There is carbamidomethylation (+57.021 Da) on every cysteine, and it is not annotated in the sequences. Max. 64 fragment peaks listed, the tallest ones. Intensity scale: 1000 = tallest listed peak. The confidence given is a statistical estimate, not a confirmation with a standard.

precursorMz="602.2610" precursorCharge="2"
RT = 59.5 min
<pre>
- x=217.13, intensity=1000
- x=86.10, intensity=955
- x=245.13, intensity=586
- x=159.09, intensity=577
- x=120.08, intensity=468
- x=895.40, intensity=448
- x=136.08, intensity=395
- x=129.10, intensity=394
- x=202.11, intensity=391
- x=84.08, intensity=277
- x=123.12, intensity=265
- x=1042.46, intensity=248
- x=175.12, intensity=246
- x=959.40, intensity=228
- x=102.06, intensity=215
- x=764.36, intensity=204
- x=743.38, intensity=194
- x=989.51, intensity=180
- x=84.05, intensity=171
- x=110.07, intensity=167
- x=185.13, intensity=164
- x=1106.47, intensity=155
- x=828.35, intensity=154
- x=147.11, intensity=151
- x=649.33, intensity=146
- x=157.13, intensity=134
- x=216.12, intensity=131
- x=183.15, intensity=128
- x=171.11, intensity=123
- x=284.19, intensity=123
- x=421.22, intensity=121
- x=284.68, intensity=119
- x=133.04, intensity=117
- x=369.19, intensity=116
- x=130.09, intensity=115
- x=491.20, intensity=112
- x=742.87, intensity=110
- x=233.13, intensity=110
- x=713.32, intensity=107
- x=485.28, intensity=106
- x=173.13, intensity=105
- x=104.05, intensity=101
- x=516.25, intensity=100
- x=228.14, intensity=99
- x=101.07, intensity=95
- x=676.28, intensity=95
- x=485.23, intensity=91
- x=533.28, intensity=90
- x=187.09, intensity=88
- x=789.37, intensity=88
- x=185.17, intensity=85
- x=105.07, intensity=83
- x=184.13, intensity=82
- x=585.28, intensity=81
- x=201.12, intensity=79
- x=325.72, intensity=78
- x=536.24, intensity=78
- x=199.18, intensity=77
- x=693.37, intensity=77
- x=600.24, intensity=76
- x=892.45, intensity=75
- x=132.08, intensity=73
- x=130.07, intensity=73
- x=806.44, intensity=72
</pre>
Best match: PFMDIDYM[Oxidation]R
Chance of being right: 99%
Mods: oxidation on M8 | Chemical formula: C53H78N12O16S2 | Explained intensity: 48% | Species: Ectocarpus siliculosus | Measured neutral mass: 1202.507 Da | Peptide ends: one end was not made by the enzyme | Order not shown by the fragments: D6-M8
Assignments:
ion	m/z
a_2	217.13
L/I immonium	86.10
b_2	245.13
F immonium	120.08
y_7-CH4SO	895.40
Y immonium	136.08
y_8-CH4SO	1042.46
y_1	175.12
y_7	959.40
y_6-CH4SO	764.36
y_8	1106.47
y_6	828.35
y_5-CH4SO	649.33
y_3-CH4SO	421.22
b_4	491.20
y_5	713.32
M immonium	104.05
y_4-CH4SO	536.24
y_4	600.24

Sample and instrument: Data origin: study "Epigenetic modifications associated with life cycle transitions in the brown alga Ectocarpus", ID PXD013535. Species: Ectocarpus siliculosus. Recorded for this sample: strain: Ec32; material: histones from isolated nuclei; extract: acid-extracted histones, SDS-PAGE gel band, protease digest. The protease here was trypsin. For these measurements the instrument was Q Exactive HF-X and fragmentation was done by HCD.